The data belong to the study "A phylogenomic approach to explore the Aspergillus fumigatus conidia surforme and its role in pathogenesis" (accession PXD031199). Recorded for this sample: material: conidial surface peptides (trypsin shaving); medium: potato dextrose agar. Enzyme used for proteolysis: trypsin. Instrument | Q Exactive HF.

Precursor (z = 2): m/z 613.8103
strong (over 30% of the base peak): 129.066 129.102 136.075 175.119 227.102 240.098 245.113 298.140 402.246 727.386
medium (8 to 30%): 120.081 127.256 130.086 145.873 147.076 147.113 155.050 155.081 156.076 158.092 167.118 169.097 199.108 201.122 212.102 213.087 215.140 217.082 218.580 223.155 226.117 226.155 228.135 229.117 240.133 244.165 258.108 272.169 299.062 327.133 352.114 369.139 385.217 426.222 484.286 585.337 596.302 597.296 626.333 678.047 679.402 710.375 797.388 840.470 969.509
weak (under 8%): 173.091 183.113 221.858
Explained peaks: 175.119 y1 +R; 426.222 y3 +NH; 626.333 y5 +SL; 727.386 y6 +T; 840.470 y7 +I; 969.509 y8 +E; 258.108 b2 +EQ; 158.092 y1-17; 240.098 b2-18; 369.139 b3-18
Rank 1: EQEITSLNHR
Confidence: almost certain, 99%
Competing matches: none in contention
Chemical formula: C50H83N17O19 | Share of listed intensity explained: 29% | Neutral mass: 1225.606 Da